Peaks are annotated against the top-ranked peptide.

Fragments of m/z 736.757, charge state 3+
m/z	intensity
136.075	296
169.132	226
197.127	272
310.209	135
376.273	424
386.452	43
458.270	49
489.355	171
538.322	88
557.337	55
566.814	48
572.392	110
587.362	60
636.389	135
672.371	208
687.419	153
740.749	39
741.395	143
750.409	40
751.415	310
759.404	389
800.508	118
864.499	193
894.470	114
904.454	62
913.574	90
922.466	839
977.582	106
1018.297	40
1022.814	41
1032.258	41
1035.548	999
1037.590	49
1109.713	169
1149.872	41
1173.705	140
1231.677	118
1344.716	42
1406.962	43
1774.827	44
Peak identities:
ion	m/z
y1 +K(+229.16)	376.273
y2 +I	489.355
y3 +M(+15.99)	636.389
y4 +D	751.415
y5 +L	864.499
y6 +I	977.582
y8 +PV	1173.705
y8^2	587.362
b4	672.371
b5 +S	759.404
b6 +Y	922.466
b7 +L	1035.548
b9 +PV	1231.677
y3-CH4SO	572.392
y4-CH4SO	687.419
b5-H2O	741.395
b6-H2O	904.454
a6	894.470
internal PV-CO	169.132
internal PV	197.127
internal LPV	310.209
internal PVILD	538.322
Y immonium	136.075
Putative peptide: (+229.16)-EVVDSYLPVILDM(+15.99)IK(+229.16)
How sure: very strong, 99%
Chemical formula: C96[13C]8H172N18[15N]2O29S
Share of listed intensity explained: 85%
Bonds covered: 10 of 14
Protein match: Prosaposin (Psap, Q61207)
Protein positions: 108-122
Organism: Mus musculus
Observed mass: 2207.249 Da

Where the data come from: The sample analysed here came from Mus musculus. Experimental condition: material: brain myelin; mixed conditions: wild type and FA2H knockout at 6, 13 and 17 months. Proteolysis: trypsin. Acquisition instrument: LTQ Orbitrap Velos. Multiply charged fragments may be listed at their singly charged m/z, since the data were charge-deconvoluted.